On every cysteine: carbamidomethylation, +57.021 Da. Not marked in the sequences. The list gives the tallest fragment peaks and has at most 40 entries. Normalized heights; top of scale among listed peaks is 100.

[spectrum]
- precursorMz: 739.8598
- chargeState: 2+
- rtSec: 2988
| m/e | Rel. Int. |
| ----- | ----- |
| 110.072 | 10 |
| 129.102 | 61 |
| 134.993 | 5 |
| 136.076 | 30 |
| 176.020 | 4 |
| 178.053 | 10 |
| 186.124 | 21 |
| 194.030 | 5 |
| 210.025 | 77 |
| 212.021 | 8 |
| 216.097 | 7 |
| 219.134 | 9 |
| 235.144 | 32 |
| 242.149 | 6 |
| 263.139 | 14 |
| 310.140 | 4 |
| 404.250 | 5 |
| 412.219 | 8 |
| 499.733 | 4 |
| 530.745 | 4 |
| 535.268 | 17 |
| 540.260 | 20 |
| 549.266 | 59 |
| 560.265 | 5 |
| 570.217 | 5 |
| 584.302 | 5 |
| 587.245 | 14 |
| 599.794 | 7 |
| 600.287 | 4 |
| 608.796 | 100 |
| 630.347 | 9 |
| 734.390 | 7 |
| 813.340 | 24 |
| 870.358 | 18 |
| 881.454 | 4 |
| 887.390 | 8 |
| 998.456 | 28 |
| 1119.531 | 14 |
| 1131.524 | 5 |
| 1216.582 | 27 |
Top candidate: VYPPDYNPEGKVT
Estimated probability: 0.90
Monoisotopic mass: 1477.7089 Da; From protein: X-ray repair cross-complementing protein 6 (XRCC6, P12956); Position in protein: 529-541; Taxon: Homo sapiens; Measured neutral mass: 1477.705 Da
Peak identities: 608.796: y11^2+, 235.144: a2, 136.076: immonium Y, 1216.582: y11, 587.245: internal PPDYN, 263.139: b2, 1119.531: y10, 219.134: y2, 630.347: y6, 412.219: internal PEGK, 599.794: y11-18^2+, 560.265: y10^2+, 404.250: y4, 310.140: internal PPD, 600.287: y11-17^2+

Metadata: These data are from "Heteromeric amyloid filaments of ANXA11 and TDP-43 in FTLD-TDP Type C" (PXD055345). The specimen is from Homo sapiens. Recorded for this sample: material: prefrontal cortex, sarkosyl-insoluble filament extract; clinical group: FTLD-TDP type C; extract: sarkosyl-insoluble, chymotrypsin digest; fraction: 3. Digestion protease: chymotrypsin. MS instrument: Q Exactive Plus | fragmentation: HCD.